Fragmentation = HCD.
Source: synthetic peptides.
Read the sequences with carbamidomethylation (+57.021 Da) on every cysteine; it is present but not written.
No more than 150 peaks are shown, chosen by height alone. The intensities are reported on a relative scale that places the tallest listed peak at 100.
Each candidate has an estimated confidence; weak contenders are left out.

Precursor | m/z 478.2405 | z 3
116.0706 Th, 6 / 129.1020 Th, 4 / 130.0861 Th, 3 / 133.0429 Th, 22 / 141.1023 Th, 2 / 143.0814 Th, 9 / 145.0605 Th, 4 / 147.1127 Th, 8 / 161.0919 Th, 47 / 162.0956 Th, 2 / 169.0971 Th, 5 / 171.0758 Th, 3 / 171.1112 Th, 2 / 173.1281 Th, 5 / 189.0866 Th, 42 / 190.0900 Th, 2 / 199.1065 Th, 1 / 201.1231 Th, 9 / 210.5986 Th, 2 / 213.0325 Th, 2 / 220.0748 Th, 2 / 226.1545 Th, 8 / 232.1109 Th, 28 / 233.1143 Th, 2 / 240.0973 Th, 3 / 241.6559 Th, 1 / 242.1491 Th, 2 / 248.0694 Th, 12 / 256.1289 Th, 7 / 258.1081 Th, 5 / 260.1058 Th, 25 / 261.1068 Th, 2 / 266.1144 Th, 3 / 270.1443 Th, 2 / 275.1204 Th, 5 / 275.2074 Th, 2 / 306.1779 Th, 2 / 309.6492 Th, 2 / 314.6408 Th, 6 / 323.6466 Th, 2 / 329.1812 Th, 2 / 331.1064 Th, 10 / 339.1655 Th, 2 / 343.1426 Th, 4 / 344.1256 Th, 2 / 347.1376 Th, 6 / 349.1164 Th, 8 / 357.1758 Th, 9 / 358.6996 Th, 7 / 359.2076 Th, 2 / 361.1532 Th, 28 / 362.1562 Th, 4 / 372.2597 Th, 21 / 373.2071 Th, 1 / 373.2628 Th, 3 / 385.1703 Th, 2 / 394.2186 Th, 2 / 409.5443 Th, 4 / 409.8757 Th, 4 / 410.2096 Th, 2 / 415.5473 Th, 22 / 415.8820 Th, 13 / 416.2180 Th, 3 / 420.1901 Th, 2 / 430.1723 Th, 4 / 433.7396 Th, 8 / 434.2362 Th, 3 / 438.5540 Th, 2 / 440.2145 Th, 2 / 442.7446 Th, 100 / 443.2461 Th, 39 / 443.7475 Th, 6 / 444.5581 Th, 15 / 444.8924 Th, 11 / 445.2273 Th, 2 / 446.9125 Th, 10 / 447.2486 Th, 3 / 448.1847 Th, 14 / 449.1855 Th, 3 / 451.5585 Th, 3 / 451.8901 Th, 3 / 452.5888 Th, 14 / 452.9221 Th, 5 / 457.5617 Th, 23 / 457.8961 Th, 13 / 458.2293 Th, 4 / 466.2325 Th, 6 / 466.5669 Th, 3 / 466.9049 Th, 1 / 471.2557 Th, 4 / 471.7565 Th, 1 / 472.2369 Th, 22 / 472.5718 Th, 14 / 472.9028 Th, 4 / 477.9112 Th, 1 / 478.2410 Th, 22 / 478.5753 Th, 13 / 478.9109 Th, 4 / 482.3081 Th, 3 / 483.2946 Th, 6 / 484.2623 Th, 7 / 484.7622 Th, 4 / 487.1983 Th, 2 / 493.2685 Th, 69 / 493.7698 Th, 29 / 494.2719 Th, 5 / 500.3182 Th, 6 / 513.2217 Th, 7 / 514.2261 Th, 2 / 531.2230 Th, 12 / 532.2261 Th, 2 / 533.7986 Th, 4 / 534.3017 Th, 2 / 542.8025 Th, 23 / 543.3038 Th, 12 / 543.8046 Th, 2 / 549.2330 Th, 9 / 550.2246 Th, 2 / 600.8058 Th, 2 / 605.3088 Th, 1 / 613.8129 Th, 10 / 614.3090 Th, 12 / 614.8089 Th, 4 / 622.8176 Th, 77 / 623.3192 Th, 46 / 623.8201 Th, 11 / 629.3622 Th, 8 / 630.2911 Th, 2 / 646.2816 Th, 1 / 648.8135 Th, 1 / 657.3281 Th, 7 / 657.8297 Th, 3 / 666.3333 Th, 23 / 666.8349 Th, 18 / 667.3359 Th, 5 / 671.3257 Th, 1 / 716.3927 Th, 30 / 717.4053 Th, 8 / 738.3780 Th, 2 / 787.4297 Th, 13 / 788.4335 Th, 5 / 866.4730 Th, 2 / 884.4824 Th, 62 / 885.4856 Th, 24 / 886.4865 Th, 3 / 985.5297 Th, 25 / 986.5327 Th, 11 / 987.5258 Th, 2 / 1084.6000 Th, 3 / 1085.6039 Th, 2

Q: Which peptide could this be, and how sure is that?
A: {"TSCVTPASEQPKK": "99%"}

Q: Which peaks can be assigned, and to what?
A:
ion	m/z
y1-H2O	129.1020
y1-NH3	130.0861
C(cam) immonium	133.0429
int. PA-CO	141.1023
y1	147.1127
a2	161.0919
a2 13C	162.0956
int. PA	169.0971
b2-H2O	171.0758
int. TP-CO	171.1112
int. VT-CO	173.1281
b2	189.0866
b2 13C	190.0900
int. TP	199.1065
int. VT	201.1231
int. SC-CO	220.0748
int. PK	226.1545
int. CV-CO	232.1109
int. CV-CO 13C	233.1143
int. EQ-H2O	240.0973
y4-NH3++	242.1491
int. SC	248.0694
int. PAS	256.1289
int. EQ	258.1081
int. CV	260.1058
int. CV 13C	261.1068
int. TPA	270.1443
y2	275.2074
y5-H2O++	306.1779
b3-H2O	331.1064
int. CVT-H2O	343.1426
int. SCV	347.1376
b3	349.1164
int. TPAS	357.1758
y6++	358.6996
int. CVT	361.1532
int. CVT 13C	362.1562
y3	372.2597
y3 13C	373.2628
int. PASE	385.1703
y7++	394.2186
y11+++	415.5473
y11+++ 13C	415.8820
y11+++ 13C2	416.2180
a4	420.1901
b4-H2O	430.1723
y8-H2O++	433.7396
y8++	442.7446
y8++ 13C	443.2461
y8++ 13C2	443.7475
y12+++	444.5581
y12+++ 13C	444.8924
y12+++ 13C2	445.2273
b4	448.1847
b4 13C	449.1855
prec-H2O+++	472.2369
prec-H2O+++ 13C	472.5718
prec-H2O+++ 13C2	472.9028
prec+++	478.2410
prec+++ 13C	478.5753
prec+++ 13C2	478.9109
y4-H2O	482.3081
y4-NH3	483.2946
y9-H2O++	484.2623
y9-H2O++ 13C	484.7622
y9++	493.2685
y9++ 13C	493.7698
y9++ 13C2	494.2719
y4	500.3182
b5-H2O	531.2230
b5-H2O 13C	532.2261
y10-H2O++	533.7986
y10-H2O++ 13C	534.3017
y10++	542.8025
y10++ 13C	543.3038
y10++ 13C2	543.8046
b5	549.2330
y11-H2O++	613.8129
y11-NH3++	614.3090
y11-NH3++ 13C	614.8089
y11++	622.8176
y11++ 13C	623.3192
y11++ 13C2	623.8201
y5	629.3622
b6	646.2816
y12-H2O++	657.3281
y12-H2O++ 13C	657.8297
y12++	666.3333
y12++ 13C	666.8349
y12++ 13C2	667.3359
y6	716.3927
y7	787.4297
y7 13C	788.4335
y8-H2O	866.4730
y8	884.4824
y8 13C	885.4856
y8 13C2	886.4865
y9	985.5297
y9 13C	986.5327
y10	1084.6000
y10 13C	1085.6039